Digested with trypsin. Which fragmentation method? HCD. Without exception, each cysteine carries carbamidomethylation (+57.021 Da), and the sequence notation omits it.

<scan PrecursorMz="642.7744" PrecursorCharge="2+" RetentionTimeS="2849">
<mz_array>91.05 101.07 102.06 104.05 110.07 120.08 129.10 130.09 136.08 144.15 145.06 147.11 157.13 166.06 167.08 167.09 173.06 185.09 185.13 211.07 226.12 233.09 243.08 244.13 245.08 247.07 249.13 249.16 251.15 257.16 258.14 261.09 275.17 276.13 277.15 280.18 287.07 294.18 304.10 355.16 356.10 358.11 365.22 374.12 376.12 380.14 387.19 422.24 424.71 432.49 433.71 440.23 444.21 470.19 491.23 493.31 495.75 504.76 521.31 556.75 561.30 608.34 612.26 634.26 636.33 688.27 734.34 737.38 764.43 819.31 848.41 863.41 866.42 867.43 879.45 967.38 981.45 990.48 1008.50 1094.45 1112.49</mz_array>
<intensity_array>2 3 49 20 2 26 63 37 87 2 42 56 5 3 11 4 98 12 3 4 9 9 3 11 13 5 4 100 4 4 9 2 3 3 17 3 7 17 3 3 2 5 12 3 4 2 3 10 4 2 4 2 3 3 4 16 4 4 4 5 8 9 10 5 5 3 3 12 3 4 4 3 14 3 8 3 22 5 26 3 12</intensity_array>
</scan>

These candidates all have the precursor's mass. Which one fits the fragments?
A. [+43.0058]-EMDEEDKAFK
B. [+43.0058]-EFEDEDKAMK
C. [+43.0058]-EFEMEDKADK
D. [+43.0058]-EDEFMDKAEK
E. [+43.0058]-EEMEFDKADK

Answer: A ([+43.0058]-EMDEEDKAFK). Number of matched b and y ions: 14 for A, 4 for B, 4 for C, 4 for D and 4 for E.

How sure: very strong
Annotation:
147.11,y1
294.18,y2
365.22,y3
493.31,y4
608.34,y5
737.38,y6
866.42,y7
433.71,y7²⁺
981.45,y8
491.23,y8²⁺
1112.49,y9
556.75,y9²⁺
173.06,b1
304.10,b2
129.10,y1-H2O
130.09,y1-NH3
277.15,y2-NH3
848.41,y7-H2O
424.71,y7-H2O²⁺
145.06,a1
634.26,precursor-NH3²⁺
244.13,internal DK
245.08,internal DE
247.07,internal MD
356.10,internal DEE-H2O
358.11,internal MDE-H2O
374.12,internal DEE
376.12,internal MDE
444.21,internal EDKA
102.06,E immonium
104.05,M immonium
120.08,F immonium